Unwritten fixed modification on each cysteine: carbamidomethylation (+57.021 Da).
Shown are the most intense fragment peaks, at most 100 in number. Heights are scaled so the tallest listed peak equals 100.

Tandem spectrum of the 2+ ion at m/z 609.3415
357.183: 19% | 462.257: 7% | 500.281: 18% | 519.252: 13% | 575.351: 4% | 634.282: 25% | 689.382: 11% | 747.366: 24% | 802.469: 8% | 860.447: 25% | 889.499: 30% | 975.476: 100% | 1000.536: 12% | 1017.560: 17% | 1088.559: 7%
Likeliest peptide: SLQSLNLESVK
Conf.: 99%
Mods: none
Elemental formula: C52H92N14O19
Theoretical neutral mass: 1216.6663 Da
Precursor error: +1.7 ppm
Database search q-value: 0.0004
Neutral mass: 1216.668 Da
Residues the ladder does not order: S1-L2, N6-L7, E8-K11
Ion assignments: 462.257 y4, 500.281 y9-H2O++, 689.382 y6, 802.469 y7, 889.499 y8, 1000.536 y9-NH3, 1017.560 y9

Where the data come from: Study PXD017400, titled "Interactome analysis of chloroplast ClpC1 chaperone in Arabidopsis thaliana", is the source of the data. The origin of the sample is Arabidopsis thaliana. In vivo substrate trapping of the chloroplast chaperone CLPC1 in Arabidopsis thaliana. Rosette leaf extracts from plants expressing STREPII-tagged CLPC1 wild type or a Walker B trap mutant were affinity purified and analysed by gel-slice LC-MS/MS to find enriched interactors. The sample: material: rosette leaf, StrepTactin affinity eluate. Enzyme: trypsin. The peptides were measured on Q Exactive.